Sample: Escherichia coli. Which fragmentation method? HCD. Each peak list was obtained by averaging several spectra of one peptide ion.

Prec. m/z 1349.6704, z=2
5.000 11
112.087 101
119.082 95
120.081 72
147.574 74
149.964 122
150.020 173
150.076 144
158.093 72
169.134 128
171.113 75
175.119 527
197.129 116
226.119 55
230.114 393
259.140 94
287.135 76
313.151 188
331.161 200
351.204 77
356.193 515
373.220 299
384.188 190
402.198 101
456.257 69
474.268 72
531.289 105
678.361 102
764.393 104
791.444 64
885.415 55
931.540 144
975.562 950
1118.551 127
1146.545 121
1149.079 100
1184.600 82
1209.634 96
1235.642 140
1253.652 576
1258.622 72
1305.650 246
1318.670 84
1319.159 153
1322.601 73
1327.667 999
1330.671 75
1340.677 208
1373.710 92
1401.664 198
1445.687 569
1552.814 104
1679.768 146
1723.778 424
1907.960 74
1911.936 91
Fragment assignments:
112.09  imm. R-NH3
120.08  imm. F
158.09  y1-NH3+
169.13  int PV-CO
171.11  int VA
175.12  y1+
197.13  int PV
226.12  int PQ
230.11  b2+
259.14  y2-NH3+
313.15  b3-H2O+
331.16  b3+
356.19  y3-NH3+
373.22  y3+
384.19  b4-H2O+
402.20  b4+
456.26  y4-H2O+
474.27  y4+
531.29  y5+
678.36  y6+
791.44  y7+
975.56  y9+
1118.55  a11+
1146.55  b11+
1149.08  y21++
1184.60  y22++
1235.64  y11-H2O+
1253.65  y11+
1330.67  b13+
1340.68  parent-H2O++
1445.69  b14+
1552.81  y14+
1723.78  b16+
1911.94  y17-NH3+
Putative IDs:
- TQTAPVATPQELADYDAIIFGTPTR with a sodium ion in place of a proton (+21.982 Da) (unlocalised) (0.99)
From protein: NAD(P)H dehydrogenase (quinone) (wrbA, P0A8G6) | Taxon: Escherichia coli